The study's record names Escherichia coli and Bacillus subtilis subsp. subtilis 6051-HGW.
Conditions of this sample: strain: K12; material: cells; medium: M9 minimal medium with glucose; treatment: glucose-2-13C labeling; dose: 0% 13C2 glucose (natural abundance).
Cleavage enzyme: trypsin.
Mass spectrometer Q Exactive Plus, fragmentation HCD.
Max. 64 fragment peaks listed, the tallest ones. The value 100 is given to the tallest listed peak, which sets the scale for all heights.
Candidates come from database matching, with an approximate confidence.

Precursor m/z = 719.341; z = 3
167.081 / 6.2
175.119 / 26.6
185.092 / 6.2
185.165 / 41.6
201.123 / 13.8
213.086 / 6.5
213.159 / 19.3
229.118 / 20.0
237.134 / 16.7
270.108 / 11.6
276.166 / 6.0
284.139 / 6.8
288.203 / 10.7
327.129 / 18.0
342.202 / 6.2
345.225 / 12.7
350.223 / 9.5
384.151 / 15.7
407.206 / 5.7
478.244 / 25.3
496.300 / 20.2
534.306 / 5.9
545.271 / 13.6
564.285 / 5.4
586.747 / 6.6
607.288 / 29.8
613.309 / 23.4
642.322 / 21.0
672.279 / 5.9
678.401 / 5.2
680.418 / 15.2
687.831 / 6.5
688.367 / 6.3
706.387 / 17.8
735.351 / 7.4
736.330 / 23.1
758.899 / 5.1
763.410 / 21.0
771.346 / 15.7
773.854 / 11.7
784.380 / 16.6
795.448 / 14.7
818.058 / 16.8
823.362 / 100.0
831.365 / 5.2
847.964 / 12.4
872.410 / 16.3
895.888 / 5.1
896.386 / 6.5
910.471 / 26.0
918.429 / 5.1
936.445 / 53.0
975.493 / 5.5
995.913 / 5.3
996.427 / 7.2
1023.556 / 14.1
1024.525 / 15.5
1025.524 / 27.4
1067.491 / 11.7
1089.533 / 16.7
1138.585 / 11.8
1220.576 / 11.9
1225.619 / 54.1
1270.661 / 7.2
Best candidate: VHLADGLGPDNMLSEEAMTR (confidence 0.99)
Mods: none
Theoretical neutral mass: 2155.0038 Da
Explained intensity: 47%
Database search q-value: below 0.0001
Protein's organism: Escherichia coli
Measured neutral mass: 2155.001 Da
Fragment assignments:
167.081 / 6.2 (unknown)
175.119 / 26.6 (y1)
185.092 / 6.2 (internal-PD-CO)
185.165 / 41.6 (unknown)
201.123 / 13.8 (internal-LS)
213.086 / 6.5 (internal-PD)
213.159 / 19.3 (unknown)
229.118 / 20.0 (unknown)
237.134 / 16.7 (b2)
270.108 / 11.6 (internal-GPD)
276.166 / 6.0 (y2)
284.139 / 6.8 (unknown)
288.203 / 10.7 (unknown)
327.129 / 18.0 (internal-PDN)
342.202 / 6.2 (unknown)
345.225 / 12.7 (unknown)
350.223 / 9.5 (b3)
384.151 / 15.7 (internal-GPDN)
407.206 / 5.7 (y3)
478.244 / 25.3 (y4)
496.300 / 20.2 (unknown)
534.306 / 5.9 (unknown)
545.271 / 13.6 (b11++)
564.285 / 5.4 (unknown)
586.747 / 6.6 (unknown)
607.288 / 29.8 (y5)
613.309 / 23.4 (unknown)
642.322 / 21.0 (unknown)
672.279 / 5.9 (unknown)
678.401 / 5.2 (unknown)
680.418 / 15.2 (unknown)
687.831 / 6.5 (unknown)
688.367 / 6.3 (unknown)
706.387 / 17.8 (b7)
735.351 / 7.4 (unknown)
736.330 / 23.1 (y6)
758.899 / 5.1 (unknown)
763.410 / 21.0 (b8)
771.346 / 15.7 (unknown)
773.854 / 11.7 (y14-NH3++)
784.380 / 16.6 (unknown)
795.448 / 14.7 (unknown)
818.058 / 16.8 (unknown)
823.362 / 100.0 (y7)
831.365 / 5.2 (unknown)
847.964 / 12.4 (unknown)
872.410 / 16.3 (unknown)
895.888 / 5.1 (unknown)
896.386 / 6.5 (unknown)
910.471 / 26.0 (unknown)
918.429 / 5.1 (y8-H2O)
936.445 / 53.0 (y8)
975.493 / 5.5 (b10)
995.913 / 5.3 (unknown)
996.427 / 7.2 (unknown)
1023.556 / 14.1 (unknown)
1024.525 / 15.5 (unknown)
1025.524 / 27.4 (unknown)
1067.491 / 11.7 (y9)
1089.533 / 16.7 (b11)
1138.585 / 11.8 (unknown)
1220.576 / 11.9 (b12)
1225.619 / 54.1 (unknown)
1270.661 / 7.2 (unknown)